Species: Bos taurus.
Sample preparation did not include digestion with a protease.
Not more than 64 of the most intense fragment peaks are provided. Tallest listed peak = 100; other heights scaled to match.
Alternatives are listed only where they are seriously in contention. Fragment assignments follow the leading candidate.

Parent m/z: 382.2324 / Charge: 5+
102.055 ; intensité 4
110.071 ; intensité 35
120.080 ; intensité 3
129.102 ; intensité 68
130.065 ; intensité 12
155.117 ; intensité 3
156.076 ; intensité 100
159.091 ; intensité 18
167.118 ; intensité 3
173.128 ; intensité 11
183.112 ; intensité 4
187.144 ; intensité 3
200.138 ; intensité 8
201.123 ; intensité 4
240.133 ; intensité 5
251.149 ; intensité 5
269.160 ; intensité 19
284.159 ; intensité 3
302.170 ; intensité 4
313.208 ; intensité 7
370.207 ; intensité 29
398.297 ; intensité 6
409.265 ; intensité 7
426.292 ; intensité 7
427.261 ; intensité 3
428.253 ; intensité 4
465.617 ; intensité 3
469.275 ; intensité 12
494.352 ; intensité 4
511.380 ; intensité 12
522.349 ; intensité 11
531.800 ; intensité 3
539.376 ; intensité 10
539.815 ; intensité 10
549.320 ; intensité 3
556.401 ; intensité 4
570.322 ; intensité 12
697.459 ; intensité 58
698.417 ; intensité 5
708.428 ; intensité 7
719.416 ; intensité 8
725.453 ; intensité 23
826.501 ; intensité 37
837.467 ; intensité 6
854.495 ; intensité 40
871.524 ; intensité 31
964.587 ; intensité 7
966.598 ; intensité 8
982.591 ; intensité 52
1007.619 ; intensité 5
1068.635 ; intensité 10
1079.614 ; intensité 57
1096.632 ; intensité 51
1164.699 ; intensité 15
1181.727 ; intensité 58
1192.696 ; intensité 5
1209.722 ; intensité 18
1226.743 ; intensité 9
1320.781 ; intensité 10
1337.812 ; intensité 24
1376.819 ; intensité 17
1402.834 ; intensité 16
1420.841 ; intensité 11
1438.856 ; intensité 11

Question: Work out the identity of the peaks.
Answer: immonium E (102.055); immonium H (110.071); y1 (156.076); immonium W (159.091); internal TV-CO (173.128); internal TV-H2O (183.112); internal TV (201.123); y2-H2O (251.149); y2 (269.160); internal TVT-H2O (284.159); internal TVT (302.170); b2 (313.208); y3 (370.207); a3 (398.297); b3-NH3 (409.265); b3 (426.292); y4 (469.275); a4 (511.380); b4-NH3 (522.349); b4 (539.376); b8-H2O++ (539.815); y5 (570.322); a5 (697.459); y6 (698.417); b5-NH3 (708.428); b5 (725.453); a6 (826.501); b6-NH3 (837.467); b6 (854.495); b7-H2O (964.587); b7 (982.591); a8 (1068.635); b8-NH3 (1079.614); b8 (1096.632); a9 (1181.727); b9-NH3 (1192.696); b9 (1209.722); b10-NH3 (1320.781); b10 (1337.812); b11-H2O (1420.841); b11 (1438.856)

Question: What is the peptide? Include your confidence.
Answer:
1) RRLIWEKNLKTVTLH | 0.99

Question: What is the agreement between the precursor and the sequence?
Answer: The theoretical value, m/z 382.2326, yields a relative error of -0.5 ppm.

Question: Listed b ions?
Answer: b2, b3, b4, b5, b6, b7, b8, b9, b10 and b11.

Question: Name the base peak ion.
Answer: At m/z 156.076: y1, corresponding to the last residue (H), charge 1+.

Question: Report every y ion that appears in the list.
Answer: y1, y2, y3, y4, y5 and y6.